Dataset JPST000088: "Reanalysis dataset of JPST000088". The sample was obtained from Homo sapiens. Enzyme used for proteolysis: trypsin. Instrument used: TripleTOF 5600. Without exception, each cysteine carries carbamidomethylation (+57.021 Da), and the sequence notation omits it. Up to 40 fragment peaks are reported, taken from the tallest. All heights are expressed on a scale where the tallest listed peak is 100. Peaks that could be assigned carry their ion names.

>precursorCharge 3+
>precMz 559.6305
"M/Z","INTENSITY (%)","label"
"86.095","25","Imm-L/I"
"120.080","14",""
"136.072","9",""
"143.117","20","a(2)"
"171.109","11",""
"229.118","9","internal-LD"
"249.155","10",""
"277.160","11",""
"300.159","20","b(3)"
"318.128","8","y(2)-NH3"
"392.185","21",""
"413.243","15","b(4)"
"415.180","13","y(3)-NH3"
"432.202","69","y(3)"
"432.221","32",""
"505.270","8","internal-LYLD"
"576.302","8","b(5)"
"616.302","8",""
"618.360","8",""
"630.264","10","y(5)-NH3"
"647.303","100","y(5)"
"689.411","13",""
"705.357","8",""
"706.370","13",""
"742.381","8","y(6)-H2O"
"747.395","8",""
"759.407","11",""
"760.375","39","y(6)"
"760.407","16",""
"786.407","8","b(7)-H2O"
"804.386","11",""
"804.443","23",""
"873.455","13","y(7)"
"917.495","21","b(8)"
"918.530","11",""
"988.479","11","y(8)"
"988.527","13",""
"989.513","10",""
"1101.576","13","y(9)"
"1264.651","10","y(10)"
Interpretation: GLELYLDLLSQPCR [99%]
Molecular formula: C74H121N19O23S; Theoretical neutral mass: 1675.8603 Da; Precursor mass error: +5.6 ppm; Share of listed intensity explained: 62%; Bond coverage: 8 of 13; Precursor neutral mass: 1675.870 Da; Residues whose order the peaks leave open: G1-E3, S10-Q11, P12-R14